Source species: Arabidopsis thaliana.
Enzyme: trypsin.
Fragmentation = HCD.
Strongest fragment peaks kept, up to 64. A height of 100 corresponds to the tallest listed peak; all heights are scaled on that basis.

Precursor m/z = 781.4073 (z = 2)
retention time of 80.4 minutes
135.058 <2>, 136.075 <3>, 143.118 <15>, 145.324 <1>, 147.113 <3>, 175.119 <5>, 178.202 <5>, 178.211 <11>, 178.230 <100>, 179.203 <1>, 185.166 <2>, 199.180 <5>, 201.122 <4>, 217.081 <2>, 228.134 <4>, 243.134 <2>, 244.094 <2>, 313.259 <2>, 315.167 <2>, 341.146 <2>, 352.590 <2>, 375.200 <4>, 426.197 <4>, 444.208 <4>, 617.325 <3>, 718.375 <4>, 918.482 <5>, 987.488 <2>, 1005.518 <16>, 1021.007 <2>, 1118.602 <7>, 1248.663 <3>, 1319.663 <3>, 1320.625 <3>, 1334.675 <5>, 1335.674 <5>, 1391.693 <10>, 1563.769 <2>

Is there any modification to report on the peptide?
Yes. To be listed: carbamidomethylation on the N-terminus.

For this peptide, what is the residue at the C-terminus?
It is arginine (R).

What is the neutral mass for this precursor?
That works out to 1560.800 Da: (m/z − 1.00728) × 2.

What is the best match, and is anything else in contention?
[Carbamidomethyl]-IGSEISSLTLEEAR
Est. probability: 85%
Other contenders: other 15%

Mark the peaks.
175.119 = y1, 375.200 = y3, 617.325 = y5, 718.375 = y6, 918.482 = y8, 1005.518 = y9, 1118.602 = y10, 1334.675 = y12, 1391.693 = y13, 228.134 = b2, 315.167 = b3, 444.208 = b4, 426.197 = b4-H2O, 143.118 = a1, 1335.674 = y12 M+1

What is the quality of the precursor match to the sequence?
Using the theoretical m/z of 781.4070, one obtains an error of +0.3 ppm.